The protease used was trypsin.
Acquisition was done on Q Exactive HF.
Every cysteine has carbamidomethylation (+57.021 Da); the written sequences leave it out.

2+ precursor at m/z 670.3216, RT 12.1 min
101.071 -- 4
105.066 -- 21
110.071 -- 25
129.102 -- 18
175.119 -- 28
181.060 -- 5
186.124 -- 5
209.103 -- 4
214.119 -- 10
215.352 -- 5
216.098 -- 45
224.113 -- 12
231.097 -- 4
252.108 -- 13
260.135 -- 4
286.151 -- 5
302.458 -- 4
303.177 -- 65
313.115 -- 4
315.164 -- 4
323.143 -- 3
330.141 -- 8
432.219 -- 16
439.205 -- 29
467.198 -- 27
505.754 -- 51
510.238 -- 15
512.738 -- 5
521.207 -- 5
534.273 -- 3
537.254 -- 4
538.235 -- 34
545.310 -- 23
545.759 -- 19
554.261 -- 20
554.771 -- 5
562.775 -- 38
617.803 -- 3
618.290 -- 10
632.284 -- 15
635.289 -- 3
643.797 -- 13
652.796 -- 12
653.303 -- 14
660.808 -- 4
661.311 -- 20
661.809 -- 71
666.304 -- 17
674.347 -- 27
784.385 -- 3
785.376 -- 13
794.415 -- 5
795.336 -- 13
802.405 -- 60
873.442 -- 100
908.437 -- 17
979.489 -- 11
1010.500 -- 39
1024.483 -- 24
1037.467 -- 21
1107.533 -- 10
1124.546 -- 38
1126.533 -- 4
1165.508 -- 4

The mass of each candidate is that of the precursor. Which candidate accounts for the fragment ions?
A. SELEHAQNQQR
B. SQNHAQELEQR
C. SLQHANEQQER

Option B, SQNHAQELEQR.

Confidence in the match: near certain, 99%
Marked peaks: imm. Q = 101.071, imm. H = 110.071, y1 = 175.119, int. HA = 209.103, b2 = 216.098, int. NH-28 = 224.113, int. NH = 252.108, y2-17 = 286.151, y2 = 303.177, b3-17 = 313.115, int. NHA = 323.143, b3 = 330.141, y3 = 432.219, a4 = 439.205, b4 = 467.198, y8^2+ = 505.754, a5 = 510.238, b5-17 = 521.207, b5 = 538.235, y9-17^2+ = 554.261, y9^2+ = 562.775, y10-18^2+ = 617.803, y10-17^2+ = 618.290, parent-18^2+ = 661.311, parent-17^2+ = 661.809, y5 = 674.347, y6-17 = 785.376, b7 = 795.336, y6 = 802.405, y7 = 873.442, y8 = 1010.500, b9 = 1037.467, y9 = 1124.546